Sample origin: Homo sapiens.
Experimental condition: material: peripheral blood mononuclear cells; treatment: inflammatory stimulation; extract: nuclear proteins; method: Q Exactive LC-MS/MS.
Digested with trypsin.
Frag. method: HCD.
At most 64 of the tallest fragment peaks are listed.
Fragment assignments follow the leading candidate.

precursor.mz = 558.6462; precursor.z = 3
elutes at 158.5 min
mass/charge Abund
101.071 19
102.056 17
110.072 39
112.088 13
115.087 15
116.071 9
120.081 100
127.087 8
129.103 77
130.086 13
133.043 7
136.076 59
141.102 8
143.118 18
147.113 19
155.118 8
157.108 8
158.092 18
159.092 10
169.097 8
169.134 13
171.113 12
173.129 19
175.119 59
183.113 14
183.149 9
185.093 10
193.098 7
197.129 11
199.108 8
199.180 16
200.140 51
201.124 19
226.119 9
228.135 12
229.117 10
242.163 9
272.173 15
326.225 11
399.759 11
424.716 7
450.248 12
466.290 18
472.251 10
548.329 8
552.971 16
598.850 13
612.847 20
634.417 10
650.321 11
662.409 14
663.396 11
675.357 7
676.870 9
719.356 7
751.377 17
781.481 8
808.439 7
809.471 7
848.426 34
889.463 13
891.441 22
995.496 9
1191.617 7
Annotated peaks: 101.07 = imm Q; 102.06 = imm E; 112.09 = imm R-NH3; 120.08 = imm F; 127.09 = b(2)-NH3²⁺; 157.11 = y(1)-H2O; 158.09 = y(1)-NH3; 175.12 = y(1); 242.16 = b(4)²⁺; 424.72 = y(7)²⁺; 450.25 = y(3); 466.29 = b(4)-NH3; 548.33 = b(10)²⁺; 552.97 = p-NH3³⁺; 612.85 = b(11)²⁺; 650.32 = y(5); 662.41 = b(6)-NH3; 676.87 = b(12)²⁺; 751.38 = y(6); 809.47 = b(7)-NH3; 848.43 = y(7); 995.50 = y(8); 1191.62 = y(10)
Proposed peptide: RLGRPVFPTAEQFR - 0.99
PTMs: none
Formula: C76H120N24O19
Precursor error: +0.4 ppm
Matched intensity: 40%
Precursor neutral mass: 1672.917 Da
Order not fixed by the main ion series: R1-R4, P5-V6